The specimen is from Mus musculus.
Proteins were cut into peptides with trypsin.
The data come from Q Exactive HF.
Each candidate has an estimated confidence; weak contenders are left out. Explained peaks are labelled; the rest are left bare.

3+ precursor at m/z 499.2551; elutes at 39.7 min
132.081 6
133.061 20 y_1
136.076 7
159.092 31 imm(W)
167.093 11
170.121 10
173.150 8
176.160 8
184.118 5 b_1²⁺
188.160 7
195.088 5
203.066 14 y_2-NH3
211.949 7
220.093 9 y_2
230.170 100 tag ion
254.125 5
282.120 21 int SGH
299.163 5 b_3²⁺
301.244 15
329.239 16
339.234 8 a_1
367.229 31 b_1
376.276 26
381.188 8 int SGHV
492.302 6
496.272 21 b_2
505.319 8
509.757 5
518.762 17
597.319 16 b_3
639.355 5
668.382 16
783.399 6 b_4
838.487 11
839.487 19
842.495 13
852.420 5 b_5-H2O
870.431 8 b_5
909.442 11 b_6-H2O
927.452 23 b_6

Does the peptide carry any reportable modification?
Yep: a TMT 6/10/11-plex tag on the N-terminus.

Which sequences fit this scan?
1. [TMT6plex]-HETWSGHVISN (near certain)